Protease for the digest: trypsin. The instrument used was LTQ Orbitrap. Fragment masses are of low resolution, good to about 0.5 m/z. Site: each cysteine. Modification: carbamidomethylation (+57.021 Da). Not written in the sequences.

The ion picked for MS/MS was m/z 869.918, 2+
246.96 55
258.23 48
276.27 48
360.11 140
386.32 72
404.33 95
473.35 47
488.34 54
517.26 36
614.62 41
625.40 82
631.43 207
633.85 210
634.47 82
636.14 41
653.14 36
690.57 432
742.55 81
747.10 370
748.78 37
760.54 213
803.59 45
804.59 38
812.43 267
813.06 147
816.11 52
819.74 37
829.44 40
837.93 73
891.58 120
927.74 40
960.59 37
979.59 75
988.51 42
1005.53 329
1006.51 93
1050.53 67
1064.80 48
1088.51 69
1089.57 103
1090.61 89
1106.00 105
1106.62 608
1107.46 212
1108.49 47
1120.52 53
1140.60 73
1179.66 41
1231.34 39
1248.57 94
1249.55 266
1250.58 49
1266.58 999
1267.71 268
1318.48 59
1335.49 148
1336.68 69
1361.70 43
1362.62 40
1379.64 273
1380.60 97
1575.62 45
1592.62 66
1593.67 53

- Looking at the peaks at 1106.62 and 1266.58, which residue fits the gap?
  The separation is 159.96, consistent with cysteine (C) with carbamidomethylation at residue mass 160.03.

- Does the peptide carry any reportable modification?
  No, there is none to report.

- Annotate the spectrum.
  - 276.27: y2 +EK
- 404.33: y3 +K
- 517.26: y4 +L
- 631.43: y5 +N
- 760.54: y6 +E
- 891.58: y7 +M
- 1005.53: y8 +N
- 1106.62: y9 +T
- 1266.58: y10 +C
- 633.85: y10^2
- 1379.64: y11 +L
- 690.57: y11^2
- 747.10: y12^2 +L
- 812.43: y13^2 +M
- 246.96: b2 +DM
- 360.11: b3 +L
- 473.35: b4 +L
- 979.59: b8
- 1335.49: b11 +ENL
- 1592.62: b13 +KE
- 258.23: y2-18
- 386.32: y3-18
- 742.55: y6-18
- 988.51: y8-17
- 1088.51: y9-18
- 1089.57: y9-17
- 1248.57: y10-18
- 1249.55: y10-17
- 1361.70: y11-18
- 1318.48: b11-17
- 1575.62: b13-17
- 1006.51: y8 iso1
- 1090.61: y9-17 iso1
- 1107.46: y9 iso1
- 1250.58: y10-17 iso1
- 1267.71: y10 iso1
- 1336.68: b11 iso1
- 1380.60: y11 iso1
- 1593.67: b13 iso1

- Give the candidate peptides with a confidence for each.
  DMLLCTNMENLKEK [near certain, 99%]

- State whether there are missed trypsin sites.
  After K12; 1 in total.

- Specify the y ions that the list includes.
  y2, y3, y4, y5, y6, y7, y8, y9, y10, y11, y12 and y13.